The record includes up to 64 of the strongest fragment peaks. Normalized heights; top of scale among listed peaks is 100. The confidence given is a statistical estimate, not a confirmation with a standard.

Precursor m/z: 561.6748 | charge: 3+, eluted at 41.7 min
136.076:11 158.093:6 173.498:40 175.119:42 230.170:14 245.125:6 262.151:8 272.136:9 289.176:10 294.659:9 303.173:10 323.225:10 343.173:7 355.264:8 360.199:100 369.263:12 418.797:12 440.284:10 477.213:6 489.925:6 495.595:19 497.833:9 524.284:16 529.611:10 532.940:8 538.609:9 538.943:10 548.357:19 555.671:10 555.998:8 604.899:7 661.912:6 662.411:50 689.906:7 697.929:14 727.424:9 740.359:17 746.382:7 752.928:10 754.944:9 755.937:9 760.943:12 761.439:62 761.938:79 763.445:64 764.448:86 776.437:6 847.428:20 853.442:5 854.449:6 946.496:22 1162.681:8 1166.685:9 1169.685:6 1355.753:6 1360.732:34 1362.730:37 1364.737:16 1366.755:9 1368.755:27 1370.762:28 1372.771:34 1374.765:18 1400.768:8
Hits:
  [TMTpro]-K[TMTpro]VTGTLDANR, probability 0.99
PTMs: a TMTpro tag on the N-terminus and a TMTpro tag on K1 | Formula: C60[13C]14H129N17[15N]4O22 | Precursor mass error: +3.2 ppm | Explained intensity: 31% | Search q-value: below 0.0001 | Source protein: Fascin (Fscn1, Q61553) | Protein's organism: Mus musculus | Observed mass: 1682.003 Da
Ions assigned: 175.119 = y1, 360.199 = y3, 294.659 = y5^2, 746.382 = y7, 847.428 = y8, 946.496 = y9, 369.263 = b1^2, 418.797 = b2^2, 497.833 = b4^2, 548.357 = b5^2, 604.899 = b6^2, 662.411 = b7^2, 697.929 = b8^2, 754.944 = b9^2, 158.093 = y1-NH3, 272.136 = y2-NH3, 343.173 = y3-NH3, 555.671 = precursor-H2O^3, 555.998 = precursor-NH3^3

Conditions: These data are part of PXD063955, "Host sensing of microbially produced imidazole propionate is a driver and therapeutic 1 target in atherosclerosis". Source organism: Mus musculus. The protein sample was treated with trypsin for digestion. Acquisition details: instrument Orbitrap Fusion, fragmentation HCD.